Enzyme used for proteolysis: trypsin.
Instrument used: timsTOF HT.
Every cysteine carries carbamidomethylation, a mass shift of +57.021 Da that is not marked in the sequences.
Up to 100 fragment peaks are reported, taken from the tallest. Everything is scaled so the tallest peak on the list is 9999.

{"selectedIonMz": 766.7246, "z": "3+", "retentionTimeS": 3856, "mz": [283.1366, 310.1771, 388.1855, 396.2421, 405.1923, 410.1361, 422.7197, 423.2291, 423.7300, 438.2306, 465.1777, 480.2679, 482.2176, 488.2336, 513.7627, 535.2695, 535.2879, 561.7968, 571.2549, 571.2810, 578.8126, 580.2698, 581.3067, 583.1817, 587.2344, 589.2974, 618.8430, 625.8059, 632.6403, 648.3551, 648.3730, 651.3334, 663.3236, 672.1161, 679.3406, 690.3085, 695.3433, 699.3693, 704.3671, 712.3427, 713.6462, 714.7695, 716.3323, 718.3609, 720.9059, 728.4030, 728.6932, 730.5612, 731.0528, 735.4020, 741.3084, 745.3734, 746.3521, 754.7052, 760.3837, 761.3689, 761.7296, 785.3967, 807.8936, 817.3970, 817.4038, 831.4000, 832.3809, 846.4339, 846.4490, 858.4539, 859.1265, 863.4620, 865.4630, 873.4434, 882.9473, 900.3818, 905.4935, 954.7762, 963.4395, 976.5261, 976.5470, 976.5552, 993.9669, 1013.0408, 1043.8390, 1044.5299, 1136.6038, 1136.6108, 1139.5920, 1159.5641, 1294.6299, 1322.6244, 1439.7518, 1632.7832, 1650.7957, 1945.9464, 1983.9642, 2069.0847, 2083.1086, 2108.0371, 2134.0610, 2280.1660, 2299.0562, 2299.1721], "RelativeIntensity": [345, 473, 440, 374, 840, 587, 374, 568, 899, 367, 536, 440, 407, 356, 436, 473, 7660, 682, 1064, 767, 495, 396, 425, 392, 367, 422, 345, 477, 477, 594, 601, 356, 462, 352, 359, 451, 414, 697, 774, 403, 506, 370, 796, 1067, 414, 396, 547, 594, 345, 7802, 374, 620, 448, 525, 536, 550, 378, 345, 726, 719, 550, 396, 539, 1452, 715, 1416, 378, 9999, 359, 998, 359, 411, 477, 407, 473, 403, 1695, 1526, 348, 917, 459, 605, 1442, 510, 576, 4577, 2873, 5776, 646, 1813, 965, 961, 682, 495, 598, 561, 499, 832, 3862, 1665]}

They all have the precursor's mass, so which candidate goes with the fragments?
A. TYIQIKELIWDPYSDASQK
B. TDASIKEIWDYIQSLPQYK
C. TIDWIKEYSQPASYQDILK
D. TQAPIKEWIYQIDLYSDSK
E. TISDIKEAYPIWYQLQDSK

Chosen: B (TDASIKEIWDYIQSLPQYK).

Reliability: 99%
Ion assignments: [(310.1771, "y2"), (423.2291, "y7-H2O(2+)"), (438.2306, "y3"), (465.1777, "internal-WDY"), (480.2679, "y8-NH3(2+)"), (488.2336, "b5"), (513.7627, "b9-H2O(2+)"), (535.2879, "y4"), (561.7968, "y9-NH3(2+)"), (571.2810, "b10-H2O(2+)"), (648.3730, "y5"), (712.3427, "y11-NH3(2+)"), (718.3609, "b12(2+)"), (735.4020, "y6"), (745.3734, "b7"), (817.3970, "b14-NH3(2+)"), (846.4339, "y7-NH3"), (858.4539, "b8"), (863.4620, "y7"), (873.4434, "b15-H2O(2+)"), (976.5470, "y8"), (1044.5299, "b9"), (1139.5920, "y9"), (1159.5641, "b10"), (1294.6299, "a11"), (1322.6244, "b11"), (1632.7832, "b14-H2O"), (1650.7957, "b14"), (2134.0610, "b18-H2O")]